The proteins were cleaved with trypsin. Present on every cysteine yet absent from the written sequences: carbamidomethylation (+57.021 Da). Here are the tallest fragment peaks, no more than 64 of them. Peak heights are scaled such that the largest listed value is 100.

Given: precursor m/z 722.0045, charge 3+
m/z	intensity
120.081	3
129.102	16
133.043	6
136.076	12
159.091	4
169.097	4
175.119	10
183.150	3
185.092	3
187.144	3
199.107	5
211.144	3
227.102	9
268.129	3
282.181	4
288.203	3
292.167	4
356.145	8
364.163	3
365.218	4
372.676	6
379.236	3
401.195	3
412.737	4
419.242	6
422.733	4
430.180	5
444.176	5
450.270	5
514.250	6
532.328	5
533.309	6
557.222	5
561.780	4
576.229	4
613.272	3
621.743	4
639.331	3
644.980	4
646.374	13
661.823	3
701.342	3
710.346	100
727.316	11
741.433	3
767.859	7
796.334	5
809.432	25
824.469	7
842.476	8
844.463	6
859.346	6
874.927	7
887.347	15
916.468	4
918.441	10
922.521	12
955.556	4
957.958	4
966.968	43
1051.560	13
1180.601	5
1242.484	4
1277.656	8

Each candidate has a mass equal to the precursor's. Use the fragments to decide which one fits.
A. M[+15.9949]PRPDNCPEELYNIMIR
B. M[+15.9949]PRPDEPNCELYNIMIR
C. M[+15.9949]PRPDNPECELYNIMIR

(A)

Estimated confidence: secure
Matched peaks:
* 710.346 = y(11)-H2O^2+
* 809.432 = y(6)
* 887.347 = b(7)
* 646.374 = y(5)
* 1051.560 = y(8)
* 922.521 = y(7)
* 136.076 = immonium Y
* 727.316 = b(6)
* 175.119 = y(1)
* 227.102 = internal PE
* 1277.656 = y(10)
* 356.145 = internal PEE
* 767.859 = y(12)-NH3^2+
* 133.043 = immonium C(cam)
* 419.242 = y(3)
* 444.176 = b(7)^2+
* 532.328 = y(4)
* 1180.601 = y(9)
* 557.222 = b(9)^2+
* 199.107 = internal PE-CO
* 621.743 = b(10)^2+
* 1242.484 = b(10)
* 639.331 = y(10)^2+
* 288.203 = y(2)
* 613.272 = b(5)
* 364.163 = b(6)^2+
* 401.195 = b(3)